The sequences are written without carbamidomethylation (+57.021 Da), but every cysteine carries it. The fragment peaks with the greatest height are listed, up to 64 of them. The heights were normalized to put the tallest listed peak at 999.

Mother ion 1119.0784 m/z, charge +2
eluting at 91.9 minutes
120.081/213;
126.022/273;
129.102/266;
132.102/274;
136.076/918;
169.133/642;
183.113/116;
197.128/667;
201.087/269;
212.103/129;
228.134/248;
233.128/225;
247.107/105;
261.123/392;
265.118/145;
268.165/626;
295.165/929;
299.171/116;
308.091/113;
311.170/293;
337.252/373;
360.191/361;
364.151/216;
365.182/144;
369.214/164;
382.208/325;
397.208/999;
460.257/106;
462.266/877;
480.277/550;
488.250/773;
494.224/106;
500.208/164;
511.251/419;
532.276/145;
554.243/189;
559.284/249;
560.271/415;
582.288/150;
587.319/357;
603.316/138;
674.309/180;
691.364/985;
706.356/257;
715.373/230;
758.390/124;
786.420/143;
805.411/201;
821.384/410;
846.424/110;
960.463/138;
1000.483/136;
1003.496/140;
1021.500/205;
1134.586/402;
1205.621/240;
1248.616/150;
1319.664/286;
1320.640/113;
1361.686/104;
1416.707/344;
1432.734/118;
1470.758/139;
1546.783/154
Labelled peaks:
m/z 132.10: y1 +L
m/z 295.17: y2 +Y
m/z 691.36: y6
m/z 805.41: y7 +N
m/z 228.13: b3 +GAV
m/z 488.25: b5 +PY
m/z 587.32: b6 +V
m/z 715.37: b7 +Q
m/z 786.42: b8 +A
m/z 1248.62: b12
m/z 1361.69: b13 +L
m/z 1432.73: b14 +A
m/z 1546.78: b15 +N
m/z 460.26: a5
m/z 268.17: AVP internal
m/z 299.17: VQA internal
m/z 311.17: NPV internal
m/z 360.19: VPY internal
m/z 364.15: AEY internal
m/z 382.21: ANPV internal
m/z 397.21: PVAE internal
m/z 559.28: PYVQA internal
m/z 560.27: PVAEY internal
m/z 706.36: PYVQAF internal
m/z 120.08: F immonium
m/z 136.08: Y immonium
Match: GAVPYVQAFDSLLANPVAEYL
Posterior probability: 99%
Not ruled out: none
PTMs: none
Molecular formula: C105H157N23O31
Bonds covered: 11 of 20
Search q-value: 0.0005
Protein: Adenylyl cyclase-associated protein 1 (Cap1, P40124)
Protein's organism: Mus musculus
Residues whose order the peaks leave open: G1-V3, P4-Y5, F9-L12, P16-E19

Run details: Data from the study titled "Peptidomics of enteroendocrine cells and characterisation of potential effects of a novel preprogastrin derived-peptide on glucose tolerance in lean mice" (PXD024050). The sample under study is from Mus musculus. These peptides were analyzed without prior protease digestion. Measured on Q Exactive.